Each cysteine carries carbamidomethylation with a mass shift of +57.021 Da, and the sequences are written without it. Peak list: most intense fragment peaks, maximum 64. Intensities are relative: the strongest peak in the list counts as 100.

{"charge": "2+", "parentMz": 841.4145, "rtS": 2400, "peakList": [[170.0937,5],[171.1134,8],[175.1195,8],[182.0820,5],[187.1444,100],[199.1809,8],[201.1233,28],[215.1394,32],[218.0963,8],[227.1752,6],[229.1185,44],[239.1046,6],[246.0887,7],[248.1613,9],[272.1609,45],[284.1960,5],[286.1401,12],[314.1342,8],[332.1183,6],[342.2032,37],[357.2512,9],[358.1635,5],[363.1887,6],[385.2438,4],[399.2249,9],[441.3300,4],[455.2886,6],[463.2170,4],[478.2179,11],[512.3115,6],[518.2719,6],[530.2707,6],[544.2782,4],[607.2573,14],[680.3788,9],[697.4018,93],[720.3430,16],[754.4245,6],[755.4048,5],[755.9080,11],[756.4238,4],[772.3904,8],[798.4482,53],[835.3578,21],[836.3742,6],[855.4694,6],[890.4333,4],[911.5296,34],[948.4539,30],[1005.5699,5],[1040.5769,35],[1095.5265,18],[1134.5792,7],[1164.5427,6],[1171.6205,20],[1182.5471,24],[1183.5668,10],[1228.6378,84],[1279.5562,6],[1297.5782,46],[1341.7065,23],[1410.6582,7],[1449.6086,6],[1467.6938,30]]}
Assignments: y2 = 248.1613, y3 = 363.1887, y4 = 478.2179, y5 = 607.2573, y6 = 720.3430, y7 = 835.3578, y8 = 948.4539, y9 = 1095.5265, y10 = 1182.5471, y11 = 1297.5782, y12 = 1410.6582, y13 = 1467.6938, b2 = 215.1394, b3 = 272.1609, b4 = 385.2438, y10-18 = 1164.5427, y11-18 = 1279.5562, a2 = 187.1444, a4 = 357.2512, int LGI = 284.1960, int GID = 286.1401, int LDI = 342.2032, int DIE = 358.1635, int LGID = 399.2249, int IDSF = 463.2170
Potential peptides:
#1 TLGIDSFLDIEDDTK - 0.99
Elemental formula: C73H116N16O29
Share of listed intensity explained: 45%
Cleavages seen: 12 of 14
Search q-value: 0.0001

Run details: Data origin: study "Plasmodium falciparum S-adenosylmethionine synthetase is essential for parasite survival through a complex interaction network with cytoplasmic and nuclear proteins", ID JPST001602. Proteins were cut into peptides with trypsin. Fragmentation was carried out by HCD.